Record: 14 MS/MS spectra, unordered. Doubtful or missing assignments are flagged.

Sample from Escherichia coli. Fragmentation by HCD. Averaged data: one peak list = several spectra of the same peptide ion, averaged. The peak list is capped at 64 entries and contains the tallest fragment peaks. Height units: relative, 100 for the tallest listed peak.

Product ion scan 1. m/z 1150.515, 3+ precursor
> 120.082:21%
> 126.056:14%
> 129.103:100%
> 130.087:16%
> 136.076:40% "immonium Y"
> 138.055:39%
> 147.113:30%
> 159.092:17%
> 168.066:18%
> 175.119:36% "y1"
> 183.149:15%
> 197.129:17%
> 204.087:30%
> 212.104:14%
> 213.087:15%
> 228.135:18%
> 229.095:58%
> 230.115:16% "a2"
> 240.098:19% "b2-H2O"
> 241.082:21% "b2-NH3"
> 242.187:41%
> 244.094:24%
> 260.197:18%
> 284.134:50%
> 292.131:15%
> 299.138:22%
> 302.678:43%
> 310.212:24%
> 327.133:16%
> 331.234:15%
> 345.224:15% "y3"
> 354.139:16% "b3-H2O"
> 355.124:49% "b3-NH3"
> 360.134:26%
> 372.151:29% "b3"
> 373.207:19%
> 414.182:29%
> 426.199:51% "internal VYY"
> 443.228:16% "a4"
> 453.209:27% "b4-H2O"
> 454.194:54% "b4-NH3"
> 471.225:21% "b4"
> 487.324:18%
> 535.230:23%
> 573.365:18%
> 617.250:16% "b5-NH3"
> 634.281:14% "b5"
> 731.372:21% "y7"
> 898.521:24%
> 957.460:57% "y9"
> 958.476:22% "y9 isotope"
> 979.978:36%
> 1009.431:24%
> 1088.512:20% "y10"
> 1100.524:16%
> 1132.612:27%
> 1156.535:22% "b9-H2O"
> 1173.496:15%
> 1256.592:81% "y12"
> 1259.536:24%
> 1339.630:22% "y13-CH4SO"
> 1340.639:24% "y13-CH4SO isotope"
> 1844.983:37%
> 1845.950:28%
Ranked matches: {"QENVYYYITTLNEN(deam)YHM(ox)PAMPEGAEEGIR": 0.45, "QENVYYYITTLN(deam)ENYHM(ox)PAMPEGAEEGIR": 0.45}

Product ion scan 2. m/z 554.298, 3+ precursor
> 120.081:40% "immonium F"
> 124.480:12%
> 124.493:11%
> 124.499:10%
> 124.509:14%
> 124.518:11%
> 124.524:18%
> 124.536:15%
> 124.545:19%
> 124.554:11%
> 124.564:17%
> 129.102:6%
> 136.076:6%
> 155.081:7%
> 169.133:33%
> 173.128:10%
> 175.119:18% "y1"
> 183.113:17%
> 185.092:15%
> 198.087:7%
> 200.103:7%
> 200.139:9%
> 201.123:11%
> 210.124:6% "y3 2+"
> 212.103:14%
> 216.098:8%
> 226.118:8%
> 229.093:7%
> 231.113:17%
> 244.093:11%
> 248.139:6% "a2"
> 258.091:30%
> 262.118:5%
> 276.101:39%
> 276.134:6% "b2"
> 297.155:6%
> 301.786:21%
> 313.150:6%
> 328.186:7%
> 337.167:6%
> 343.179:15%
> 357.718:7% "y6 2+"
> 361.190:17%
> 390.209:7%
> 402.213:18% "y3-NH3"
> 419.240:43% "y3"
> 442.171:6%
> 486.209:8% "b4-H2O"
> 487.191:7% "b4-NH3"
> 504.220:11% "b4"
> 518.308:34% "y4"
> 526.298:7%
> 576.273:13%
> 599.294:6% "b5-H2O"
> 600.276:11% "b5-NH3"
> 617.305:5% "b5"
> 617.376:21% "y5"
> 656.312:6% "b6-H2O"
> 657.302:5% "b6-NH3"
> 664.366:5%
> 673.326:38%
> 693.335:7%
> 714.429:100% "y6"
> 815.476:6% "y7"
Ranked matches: {"QFNNIGATTPVVPFR": 0.99}

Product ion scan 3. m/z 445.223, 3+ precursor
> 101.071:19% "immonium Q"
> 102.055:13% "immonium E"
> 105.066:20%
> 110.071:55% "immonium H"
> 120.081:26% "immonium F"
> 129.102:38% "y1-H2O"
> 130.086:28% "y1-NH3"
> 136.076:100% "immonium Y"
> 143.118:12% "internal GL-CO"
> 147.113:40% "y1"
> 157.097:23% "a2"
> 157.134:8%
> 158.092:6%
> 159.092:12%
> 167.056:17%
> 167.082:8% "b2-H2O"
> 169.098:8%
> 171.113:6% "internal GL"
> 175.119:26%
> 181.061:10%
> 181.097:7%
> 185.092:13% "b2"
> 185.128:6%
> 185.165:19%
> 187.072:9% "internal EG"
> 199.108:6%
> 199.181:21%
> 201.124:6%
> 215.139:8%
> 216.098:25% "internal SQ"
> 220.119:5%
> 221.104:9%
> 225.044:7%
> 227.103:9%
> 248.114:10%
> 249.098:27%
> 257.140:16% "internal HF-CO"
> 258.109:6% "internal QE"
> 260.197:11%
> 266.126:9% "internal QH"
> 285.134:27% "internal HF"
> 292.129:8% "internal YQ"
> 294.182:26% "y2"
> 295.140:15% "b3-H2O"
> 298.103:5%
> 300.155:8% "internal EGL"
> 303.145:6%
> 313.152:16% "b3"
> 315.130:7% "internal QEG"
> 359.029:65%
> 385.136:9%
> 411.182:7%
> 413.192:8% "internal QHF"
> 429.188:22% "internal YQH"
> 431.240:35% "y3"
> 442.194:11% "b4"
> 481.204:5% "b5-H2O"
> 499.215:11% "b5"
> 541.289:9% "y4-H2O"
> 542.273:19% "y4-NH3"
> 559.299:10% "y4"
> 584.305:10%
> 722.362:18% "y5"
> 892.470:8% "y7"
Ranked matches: {"PSQEGLYQHFK": 0.99}

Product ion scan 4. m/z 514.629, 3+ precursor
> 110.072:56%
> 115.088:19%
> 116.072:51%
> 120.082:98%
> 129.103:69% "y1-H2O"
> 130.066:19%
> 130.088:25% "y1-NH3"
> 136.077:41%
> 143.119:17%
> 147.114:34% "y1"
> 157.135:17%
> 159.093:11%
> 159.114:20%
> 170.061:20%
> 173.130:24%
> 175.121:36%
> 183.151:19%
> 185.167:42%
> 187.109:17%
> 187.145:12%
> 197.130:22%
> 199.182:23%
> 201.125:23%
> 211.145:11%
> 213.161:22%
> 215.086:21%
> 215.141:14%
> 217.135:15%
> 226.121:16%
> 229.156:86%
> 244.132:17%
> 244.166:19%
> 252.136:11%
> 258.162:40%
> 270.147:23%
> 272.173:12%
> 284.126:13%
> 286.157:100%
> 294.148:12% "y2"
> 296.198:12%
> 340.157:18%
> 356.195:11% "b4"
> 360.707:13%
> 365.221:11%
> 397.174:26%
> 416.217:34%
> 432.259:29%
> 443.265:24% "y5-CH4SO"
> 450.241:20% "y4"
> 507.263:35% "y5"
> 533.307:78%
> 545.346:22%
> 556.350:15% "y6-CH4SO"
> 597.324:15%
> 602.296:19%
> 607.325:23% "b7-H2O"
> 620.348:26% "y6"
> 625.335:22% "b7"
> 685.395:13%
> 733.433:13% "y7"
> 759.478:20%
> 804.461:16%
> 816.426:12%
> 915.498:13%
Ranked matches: {"QGAVPATIAIIGGVM(ox)K": 0.90}

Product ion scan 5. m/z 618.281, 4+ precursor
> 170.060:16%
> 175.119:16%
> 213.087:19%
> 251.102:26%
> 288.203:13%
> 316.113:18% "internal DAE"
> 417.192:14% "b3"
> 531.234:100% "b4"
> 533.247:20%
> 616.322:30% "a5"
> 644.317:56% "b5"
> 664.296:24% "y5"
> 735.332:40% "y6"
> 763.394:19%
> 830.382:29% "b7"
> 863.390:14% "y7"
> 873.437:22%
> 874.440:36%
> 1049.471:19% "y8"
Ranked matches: {"REMNIADYDAELWQAMEQEK": 0.90}

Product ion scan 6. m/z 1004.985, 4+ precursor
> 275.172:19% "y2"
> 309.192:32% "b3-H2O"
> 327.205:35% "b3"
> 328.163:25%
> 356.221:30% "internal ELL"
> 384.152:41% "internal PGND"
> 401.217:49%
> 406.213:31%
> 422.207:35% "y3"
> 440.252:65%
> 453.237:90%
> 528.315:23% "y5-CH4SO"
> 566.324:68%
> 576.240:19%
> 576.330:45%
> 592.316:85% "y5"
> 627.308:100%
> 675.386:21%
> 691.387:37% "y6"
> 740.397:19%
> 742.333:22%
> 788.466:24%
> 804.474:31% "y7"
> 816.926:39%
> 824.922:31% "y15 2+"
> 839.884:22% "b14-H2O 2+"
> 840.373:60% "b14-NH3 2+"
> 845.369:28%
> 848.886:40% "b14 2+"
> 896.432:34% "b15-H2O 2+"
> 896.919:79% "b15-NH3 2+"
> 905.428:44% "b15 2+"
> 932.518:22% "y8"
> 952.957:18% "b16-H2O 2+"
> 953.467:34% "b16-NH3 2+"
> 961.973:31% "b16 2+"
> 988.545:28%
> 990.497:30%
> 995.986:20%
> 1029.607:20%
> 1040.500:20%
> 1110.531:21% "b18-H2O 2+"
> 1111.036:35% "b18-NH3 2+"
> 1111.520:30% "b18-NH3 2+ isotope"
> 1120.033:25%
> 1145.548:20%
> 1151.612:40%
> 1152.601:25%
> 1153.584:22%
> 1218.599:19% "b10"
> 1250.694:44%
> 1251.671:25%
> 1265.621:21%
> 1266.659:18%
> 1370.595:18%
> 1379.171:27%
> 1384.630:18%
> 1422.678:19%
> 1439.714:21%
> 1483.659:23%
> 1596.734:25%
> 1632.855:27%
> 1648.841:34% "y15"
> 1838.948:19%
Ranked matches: {"QVVPDYEHLHDAYELLWEMPGNDGYLQLVGIM(ox)QK": 0.60, "QVVPDYEHLHDAYELLWEM(ox)PGNDGYLQLVGIMQK": 0.30}

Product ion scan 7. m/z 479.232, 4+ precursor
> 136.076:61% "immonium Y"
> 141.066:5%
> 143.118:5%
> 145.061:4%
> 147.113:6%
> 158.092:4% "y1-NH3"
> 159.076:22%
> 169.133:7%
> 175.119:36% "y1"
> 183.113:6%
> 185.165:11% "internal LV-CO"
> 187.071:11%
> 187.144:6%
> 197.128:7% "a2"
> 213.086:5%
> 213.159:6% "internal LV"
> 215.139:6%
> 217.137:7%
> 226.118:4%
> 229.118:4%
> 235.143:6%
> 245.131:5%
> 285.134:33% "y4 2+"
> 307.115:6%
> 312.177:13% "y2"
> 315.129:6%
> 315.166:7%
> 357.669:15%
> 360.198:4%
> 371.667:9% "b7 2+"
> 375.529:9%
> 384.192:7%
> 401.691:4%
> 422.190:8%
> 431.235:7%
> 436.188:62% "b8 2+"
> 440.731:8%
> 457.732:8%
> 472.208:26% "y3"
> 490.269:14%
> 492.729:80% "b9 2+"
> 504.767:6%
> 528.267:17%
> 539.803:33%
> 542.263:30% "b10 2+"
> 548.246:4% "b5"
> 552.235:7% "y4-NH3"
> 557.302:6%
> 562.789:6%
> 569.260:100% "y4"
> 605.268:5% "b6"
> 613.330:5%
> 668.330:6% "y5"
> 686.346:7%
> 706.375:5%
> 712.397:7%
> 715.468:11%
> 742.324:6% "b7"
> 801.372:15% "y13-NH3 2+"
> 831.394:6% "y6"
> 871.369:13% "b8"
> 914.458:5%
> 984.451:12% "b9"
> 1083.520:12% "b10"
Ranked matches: {"Q(pyro)LAHDGHELVYVPC(cam)HR": 0.99}

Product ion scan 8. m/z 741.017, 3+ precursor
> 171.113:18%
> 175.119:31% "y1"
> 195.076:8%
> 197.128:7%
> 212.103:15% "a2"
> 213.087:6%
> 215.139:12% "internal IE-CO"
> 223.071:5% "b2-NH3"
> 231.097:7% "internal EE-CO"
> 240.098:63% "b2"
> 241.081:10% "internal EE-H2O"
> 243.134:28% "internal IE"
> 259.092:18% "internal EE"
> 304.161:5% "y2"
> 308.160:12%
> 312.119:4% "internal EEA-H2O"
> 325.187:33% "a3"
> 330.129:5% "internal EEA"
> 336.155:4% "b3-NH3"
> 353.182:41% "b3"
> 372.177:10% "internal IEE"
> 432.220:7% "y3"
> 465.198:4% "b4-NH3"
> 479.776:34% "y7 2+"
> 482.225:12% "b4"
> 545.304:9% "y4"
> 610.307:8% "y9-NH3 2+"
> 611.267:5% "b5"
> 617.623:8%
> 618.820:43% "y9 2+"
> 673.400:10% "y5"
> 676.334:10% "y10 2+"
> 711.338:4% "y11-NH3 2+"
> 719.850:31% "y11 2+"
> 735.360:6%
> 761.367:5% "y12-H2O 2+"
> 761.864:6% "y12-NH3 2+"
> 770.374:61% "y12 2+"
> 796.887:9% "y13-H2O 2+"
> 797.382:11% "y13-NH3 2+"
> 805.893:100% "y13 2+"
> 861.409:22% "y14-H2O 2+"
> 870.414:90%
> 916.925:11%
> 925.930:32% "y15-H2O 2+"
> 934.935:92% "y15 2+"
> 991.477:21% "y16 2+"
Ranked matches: {"Q(pyro)QIEEATSDYDREKLQER": 0.99}

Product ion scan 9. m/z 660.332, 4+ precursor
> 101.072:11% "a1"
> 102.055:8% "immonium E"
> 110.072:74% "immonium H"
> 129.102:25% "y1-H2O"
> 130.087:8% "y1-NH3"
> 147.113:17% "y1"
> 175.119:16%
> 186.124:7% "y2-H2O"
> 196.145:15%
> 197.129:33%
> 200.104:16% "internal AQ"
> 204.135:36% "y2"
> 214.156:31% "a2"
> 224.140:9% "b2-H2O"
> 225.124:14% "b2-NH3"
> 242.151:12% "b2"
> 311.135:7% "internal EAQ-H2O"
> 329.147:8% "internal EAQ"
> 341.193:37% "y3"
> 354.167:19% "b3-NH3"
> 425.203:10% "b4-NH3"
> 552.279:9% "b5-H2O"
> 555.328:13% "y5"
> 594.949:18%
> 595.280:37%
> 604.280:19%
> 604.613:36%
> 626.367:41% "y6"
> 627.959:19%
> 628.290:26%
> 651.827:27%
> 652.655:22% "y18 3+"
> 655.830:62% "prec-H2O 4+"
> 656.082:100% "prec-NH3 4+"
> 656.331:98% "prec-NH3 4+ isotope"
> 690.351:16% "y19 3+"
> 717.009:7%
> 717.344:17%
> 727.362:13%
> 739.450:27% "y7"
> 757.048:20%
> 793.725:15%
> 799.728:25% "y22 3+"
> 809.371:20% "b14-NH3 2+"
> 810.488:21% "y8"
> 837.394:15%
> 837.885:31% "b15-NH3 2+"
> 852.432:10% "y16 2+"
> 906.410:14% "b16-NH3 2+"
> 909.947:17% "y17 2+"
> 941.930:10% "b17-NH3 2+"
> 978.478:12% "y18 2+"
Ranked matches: {"QLEAQLHDANERNDGHAIATIHGK": 0.99}

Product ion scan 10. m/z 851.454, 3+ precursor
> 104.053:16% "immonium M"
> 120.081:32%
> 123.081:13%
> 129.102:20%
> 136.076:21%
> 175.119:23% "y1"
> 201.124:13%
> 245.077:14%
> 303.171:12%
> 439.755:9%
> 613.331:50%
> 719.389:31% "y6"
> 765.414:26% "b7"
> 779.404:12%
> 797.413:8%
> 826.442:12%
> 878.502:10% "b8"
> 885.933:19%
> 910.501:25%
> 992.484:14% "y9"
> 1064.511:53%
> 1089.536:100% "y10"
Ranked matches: {"QTPPDLILLDLMLPGTDGLTLC(cam)R": 0.90}

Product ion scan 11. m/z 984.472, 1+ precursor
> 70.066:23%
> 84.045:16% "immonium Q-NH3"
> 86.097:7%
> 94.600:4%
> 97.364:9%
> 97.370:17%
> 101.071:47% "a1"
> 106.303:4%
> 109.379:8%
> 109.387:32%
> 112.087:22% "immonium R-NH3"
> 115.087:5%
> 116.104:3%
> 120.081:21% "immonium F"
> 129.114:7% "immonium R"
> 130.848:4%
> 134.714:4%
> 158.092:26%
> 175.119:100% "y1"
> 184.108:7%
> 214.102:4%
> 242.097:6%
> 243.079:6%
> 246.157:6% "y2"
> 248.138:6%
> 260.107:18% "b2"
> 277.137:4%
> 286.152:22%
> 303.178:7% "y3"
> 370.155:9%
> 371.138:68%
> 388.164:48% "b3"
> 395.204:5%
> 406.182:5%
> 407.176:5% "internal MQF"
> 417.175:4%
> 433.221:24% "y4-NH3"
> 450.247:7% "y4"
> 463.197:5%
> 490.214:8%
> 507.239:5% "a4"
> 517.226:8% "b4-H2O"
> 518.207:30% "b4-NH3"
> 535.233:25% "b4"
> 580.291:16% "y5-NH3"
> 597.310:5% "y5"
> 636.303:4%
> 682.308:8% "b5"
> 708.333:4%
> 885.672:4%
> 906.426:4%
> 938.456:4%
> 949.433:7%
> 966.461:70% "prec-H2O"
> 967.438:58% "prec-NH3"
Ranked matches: {"QMQFFGAR": 0.99}

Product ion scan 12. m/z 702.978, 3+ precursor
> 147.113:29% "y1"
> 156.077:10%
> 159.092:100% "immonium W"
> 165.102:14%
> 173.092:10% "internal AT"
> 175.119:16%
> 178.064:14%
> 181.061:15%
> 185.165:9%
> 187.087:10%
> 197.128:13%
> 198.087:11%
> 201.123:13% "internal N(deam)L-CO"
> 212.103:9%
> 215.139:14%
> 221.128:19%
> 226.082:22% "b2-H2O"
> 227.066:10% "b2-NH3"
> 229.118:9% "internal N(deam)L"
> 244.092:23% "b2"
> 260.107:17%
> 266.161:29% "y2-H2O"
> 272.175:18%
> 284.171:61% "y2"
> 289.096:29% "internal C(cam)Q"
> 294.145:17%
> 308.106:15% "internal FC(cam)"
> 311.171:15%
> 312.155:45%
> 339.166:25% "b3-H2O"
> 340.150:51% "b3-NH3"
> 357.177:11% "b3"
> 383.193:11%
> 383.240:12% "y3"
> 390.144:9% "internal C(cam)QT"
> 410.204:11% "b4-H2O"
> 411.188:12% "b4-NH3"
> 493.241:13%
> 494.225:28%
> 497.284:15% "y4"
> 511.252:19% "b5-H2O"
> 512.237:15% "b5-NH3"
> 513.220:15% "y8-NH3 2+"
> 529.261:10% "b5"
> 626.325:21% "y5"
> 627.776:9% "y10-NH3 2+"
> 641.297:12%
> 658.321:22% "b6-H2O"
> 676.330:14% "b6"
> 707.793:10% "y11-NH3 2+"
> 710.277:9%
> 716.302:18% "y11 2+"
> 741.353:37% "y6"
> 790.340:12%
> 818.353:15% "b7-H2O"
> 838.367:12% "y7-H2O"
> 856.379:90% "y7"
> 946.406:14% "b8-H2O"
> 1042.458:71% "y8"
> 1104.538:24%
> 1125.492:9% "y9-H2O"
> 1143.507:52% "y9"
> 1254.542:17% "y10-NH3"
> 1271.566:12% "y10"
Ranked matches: {"QN(deam)LATFC(cam)QTWDDENVHK": 0.99}

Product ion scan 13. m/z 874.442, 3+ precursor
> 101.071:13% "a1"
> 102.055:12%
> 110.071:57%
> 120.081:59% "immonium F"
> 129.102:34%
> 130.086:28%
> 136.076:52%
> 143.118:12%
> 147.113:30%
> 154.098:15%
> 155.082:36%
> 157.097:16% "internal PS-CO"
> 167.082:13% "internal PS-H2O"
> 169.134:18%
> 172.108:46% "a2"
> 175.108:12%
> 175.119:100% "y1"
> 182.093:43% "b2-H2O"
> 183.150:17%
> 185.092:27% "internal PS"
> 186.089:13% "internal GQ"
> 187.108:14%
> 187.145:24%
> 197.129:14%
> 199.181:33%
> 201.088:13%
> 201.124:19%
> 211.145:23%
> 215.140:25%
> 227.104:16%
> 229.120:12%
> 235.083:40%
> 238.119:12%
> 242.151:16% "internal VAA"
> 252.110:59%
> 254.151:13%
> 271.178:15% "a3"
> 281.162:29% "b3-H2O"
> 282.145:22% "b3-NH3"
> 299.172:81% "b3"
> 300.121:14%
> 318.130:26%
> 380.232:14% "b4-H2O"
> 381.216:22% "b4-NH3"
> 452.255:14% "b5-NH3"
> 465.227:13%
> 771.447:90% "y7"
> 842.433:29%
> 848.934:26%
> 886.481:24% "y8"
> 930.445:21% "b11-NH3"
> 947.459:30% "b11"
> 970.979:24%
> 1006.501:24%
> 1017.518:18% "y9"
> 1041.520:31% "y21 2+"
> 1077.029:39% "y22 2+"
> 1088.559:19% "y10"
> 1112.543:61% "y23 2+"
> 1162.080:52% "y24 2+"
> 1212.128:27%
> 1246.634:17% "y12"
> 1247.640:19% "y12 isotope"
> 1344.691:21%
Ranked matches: {"QAVVAAAAGADFIAPSAAMDGQVQAIR and a sodium ion in place of a proton (+21.982 Da), position not fixed by the fragments": 0.90}

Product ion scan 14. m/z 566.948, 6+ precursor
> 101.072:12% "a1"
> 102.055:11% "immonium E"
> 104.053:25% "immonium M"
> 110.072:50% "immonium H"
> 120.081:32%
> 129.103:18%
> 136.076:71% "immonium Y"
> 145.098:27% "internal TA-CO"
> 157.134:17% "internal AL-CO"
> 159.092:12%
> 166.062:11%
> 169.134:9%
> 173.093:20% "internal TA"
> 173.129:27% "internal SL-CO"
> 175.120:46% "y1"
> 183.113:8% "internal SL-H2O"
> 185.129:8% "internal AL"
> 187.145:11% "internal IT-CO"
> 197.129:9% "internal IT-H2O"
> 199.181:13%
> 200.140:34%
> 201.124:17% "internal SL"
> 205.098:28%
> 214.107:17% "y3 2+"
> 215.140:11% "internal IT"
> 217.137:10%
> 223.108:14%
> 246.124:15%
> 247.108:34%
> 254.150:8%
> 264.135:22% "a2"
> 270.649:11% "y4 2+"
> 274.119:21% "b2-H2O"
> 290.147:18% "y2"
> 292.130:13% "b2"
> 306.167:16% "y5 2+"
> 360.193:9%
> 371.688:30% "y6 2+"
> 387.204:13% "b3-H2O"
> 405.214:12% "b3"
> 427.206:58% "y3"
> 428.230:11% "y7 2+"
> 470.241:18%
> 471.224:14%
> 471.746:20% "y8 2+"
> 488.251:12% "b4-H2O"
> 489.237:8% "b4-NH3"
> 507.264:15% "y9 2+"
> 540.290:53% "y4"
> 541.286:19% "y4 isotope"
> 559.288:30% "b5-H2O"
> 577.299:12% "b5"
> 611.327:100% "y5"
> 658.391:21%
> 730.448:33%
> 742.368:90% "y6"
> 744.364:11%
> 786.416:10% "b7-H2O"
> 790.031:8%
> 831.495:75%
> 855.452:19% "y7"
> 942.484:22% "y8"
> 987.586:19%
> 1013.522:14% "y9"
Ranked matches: {"QYITALNIIHYMHDKYSYEASLMALHDR": 0.90}